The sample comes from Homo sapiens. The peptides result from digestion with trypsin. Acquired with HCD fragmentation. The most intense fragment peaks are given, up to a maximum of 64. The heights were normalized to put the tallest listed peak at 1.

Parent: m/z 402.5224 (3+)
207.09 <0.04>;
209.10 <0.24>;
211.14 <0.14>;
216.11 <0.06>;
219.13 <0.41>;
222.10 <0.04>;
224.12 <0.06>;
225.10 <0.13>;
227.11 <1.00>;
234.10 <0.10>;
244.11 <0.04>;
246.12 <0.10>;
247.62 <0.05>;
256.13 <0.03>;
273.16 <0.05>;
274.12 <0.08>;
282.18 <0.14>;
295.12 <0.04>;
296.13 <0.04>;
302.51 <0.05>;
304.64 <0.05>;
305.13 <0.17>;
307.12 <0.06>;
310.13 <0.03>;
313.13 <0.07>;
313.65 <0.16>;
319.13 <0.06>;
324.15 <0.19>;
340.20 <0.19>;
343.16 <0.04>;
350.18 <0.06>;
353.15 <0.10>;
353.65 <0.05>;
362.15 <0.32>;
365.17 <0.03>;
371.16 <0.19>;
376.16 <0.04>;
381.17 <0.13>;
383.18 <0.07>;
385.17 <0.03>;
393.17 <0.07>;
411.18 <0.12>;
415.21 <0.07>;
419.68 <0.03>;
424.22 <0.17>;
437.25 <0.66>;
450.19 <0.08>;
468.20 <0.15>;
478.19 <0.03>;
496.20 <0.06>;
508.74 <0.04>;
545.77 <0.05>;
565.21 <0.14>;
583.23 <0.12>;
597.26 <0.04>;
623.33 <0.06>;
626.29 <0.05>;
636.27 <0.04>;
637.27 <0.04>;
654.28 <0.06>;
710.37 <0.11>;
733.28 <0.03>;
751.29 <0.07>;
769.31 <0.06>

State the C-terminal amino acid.
Residue: histidine (H).

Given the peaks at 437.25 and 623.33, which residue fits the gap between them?
It works out to 186.08, which fits tryptophan (W) (residue mass 186.08).

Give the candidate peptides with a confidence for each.
* DGWHSWPIAH	0.99

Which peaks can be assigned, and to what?
207.09 (internal HS-H2O), 209.10 (y2-H2O), 211.14 (internal PI), 216.11 (internal GW-CO), 219.13 (y4²⁺), 225.10 (internal HS), 227.11 (y2), 244.11 (internal GW), 246.12 (internal SW-CO), 274.12 (internal SW), 282.18 (internal PIA), 324.15 (internal WH), 340.20 (y3), 381.17 (internal GWH), 393.17 (internal WHS-H2O), 411.18 (internal WHS), 415.21 (y7-H2O²⁺), 424.22 (y7²⁺), 437.25 (y4), 468.20 (a4), 478.19 (b4-H2O), 496.20 (b4), 545.77 (y9²⁺), 565.21 (b5-H2O), 583.23 (b5), 597.26 (internal WHSW), 623.33 (y5), 710.37 (y6), 751.29 (b6-H2O), 769.31 (b6)

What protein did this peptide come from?
Hemopexin (HPX, P02790), residues 290 to 299.

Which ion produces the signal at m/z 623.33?
At m/z 623.33 the ion is y5, which denotes the last 5 residues (WPIAH), charge 1+.

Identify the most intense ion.
For m/z 227.11, the assignment is y2: the last 2 residues (AH), charge 1+.

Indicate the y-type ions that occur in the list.
y2, y3, y4, y5, y6, y7 and y9.